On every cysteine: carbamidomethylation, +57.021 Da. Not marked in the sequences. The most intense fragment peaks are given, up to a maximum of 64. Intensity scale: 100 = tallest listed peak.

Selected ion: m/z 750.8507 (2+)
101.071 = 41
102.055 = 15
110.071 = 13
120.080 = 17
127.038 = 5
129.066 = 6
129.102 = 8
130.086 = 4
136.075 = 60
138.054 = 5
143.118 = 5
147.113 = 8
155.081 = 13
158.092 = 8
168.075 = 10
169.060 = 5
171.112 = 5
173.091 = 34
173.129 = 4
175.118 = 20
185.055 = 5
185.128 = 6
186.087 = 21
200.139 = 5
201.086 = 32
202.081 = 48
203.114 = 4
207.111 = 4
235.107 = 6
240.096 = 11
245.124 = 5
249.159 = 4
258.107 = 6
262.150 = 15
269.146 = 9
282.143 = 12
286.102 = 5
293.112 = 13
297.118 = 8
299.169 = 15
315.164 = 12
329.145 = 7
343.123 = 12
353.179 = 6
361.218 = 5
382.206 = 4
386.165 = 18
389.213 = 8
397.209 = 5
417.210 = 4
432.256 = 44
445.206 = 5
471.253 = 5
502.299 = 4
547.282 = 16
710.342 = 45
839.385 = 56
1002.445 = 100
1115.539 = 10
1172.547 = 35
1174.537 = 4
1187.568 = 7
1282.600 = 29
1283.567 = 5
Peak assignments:
175.12,y1 +R
262.15,y2 +S
361.22,y3 +V
432.26,y4 +A
547.28,y5 +D
710.34,y6 +Y
839.39,y7 +E
1002.45,y8 +Y
1115.54,y9 +L
1172.55,y10 +G
201.09,b2 +AE
329.15,b3 +Q
386.17,b4 +G
158.09,y1-NH3
245.12,y2-NH3
1282.60,y11-H2O
173.09,a2
143.12,GL-CO internal
171.11,GL internal
186.09,QG internal
240.10,EQ-H2O internal
258.11,EQ internal
293.11,YE internal
299.17,QGL internal
101.07,Imm-Q
102.06,Imm-E
136.08,Imm-Y
Match: AEQGLYEYDAVSR [99%]
Modified residues: none
Elemental formula: C65H97N17O24
Explained intensity: 69%
Backbone bonds with an ion: 11 of 12
Observed mass: 1499.687 Da
Stretches of unproven order: A1-E2

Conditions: Proteins were subjected to digestion with trypsin. Analysis was carried out on Q Exactive. The software merged each recognised isotope cluster into one peak at charge 1.